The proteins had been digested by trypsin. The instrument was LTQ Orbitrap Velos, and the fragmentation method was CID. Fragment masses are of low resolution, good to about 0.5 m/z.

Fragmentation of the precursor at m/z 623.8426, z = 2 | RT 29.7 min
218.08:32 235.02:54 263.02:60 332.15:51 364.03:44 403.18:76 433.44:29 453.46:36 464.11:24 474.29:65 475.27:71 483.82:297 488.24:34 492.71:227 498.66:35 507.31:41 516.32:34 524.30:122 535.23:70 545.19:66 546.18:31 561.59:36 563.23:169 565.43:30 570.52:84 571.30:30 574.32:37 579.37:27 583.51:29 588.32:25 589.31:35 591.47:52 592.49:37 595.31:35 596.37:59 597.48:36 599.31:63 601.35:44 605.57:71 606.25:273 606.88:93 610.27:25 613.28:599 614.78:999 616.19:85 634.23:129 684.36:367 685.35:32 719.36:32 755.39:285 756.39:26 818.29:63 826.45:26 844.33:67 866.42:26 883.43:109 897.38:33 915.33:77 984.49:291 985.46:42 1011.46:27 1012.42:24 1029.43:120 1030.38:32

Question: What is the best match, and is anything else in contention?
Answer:
- VYTQAAPLANKA - 99%

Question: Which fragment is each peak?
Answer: 218.08 (y2); 235.02 (a2); 263.02 (b2); 332.15 (y3); 364.03 (b3); 403.18 (y4); 464.11 (a4); 475.27 (b4-NH3); 483.82 (y10-H2O^2+); 492.71 (y10^2+); 516.32 (y5); 535.23 (a5); 545.19 (b5-H2O); 563.23 (b5); 595.31 (y6-H2O); 596.37 (y6-NH3); 606.25 (a6); 613.28 (y6); 614.78 (precursor-H2O^2+); 616.19 (b6-H2O); 634.23 (b6); 684.36 (y7); 685.35 (y7 isotope); 755.39 (y8); 756.39 (y8 isotope); 826.45 (b8-H2O); 844.33 (b8); 866.42 (y9-NH3); 883.43 (y9); 897.38 (b9-H2O); 984.49 (y10); 985.46 (y10 isotope); 1011.46 (b10-H2O); 1029.43 (b10); 1030.38 (b10 isotope)

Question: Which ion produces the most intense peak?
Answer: m/z: 614.78 | Ion: precursor-H2O^2+ | Description: the whole peptide after loss of water

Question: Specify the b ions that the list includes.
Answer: b2, b3, b5, b6, b8 and b10.